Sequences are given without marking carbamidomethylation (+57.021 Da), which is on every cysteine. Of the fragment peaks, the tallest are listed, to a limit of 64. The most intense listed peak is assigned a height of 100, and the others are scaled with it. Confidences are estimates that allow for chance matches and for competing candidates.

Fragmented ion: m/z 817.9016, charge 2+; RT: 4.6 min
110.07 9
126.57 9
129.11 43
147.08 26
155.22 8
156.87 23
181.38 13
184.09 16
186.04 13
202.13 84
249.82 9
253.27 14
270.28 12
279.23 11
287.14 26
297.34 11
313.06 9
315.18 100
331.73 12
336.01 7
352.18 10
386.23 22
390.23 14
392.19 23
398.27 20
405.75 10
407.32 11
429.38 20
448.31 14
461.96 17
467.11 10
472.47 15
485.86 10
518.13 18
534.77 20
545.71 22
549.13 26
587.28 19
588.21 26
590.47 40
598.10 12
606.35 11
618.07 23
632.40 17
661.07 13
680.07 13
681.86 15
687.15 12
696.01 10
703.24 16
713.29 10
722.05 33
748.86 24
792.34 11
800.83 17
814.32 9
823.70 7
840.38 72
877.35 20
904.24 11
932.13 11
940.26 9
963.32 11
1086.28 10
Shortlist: {"NSIAYMDHASGNVKK": 0.99}
Monoisotopic mass: 1633.7882 Da
Error: +0.2 ppm
Cleavages seen: 8 of 14
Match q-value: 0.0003
Measured neutral mass: 1633.789 Da
Order not fixed by the main ion series: N1-S2, M6-D7, S10-K14
Peak assignments:
m/z 110.07: imm(H)
m/z 129.11: y1-H2O
m/z 147.08: y1
m/z 184.09: b2-H2O
m/z 202.13: b2
m/z 287.14: a3
m/z 315.18: b3
m/z 352.18: y7^2
m/z 386.23: b4
m/z 549.13: b5
m/z 632.40: y6
m/z 661.07: y12^2
m/z 840.38: y8

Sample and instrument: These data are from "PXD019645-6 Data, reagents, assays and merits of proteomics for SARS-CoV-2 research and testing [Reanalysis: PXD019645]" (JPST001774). Protein cleavage by trypsin. Instrument | Orbitrap Fusion Lumos. The fragment scans are low resolution (about ±0.5 m/z).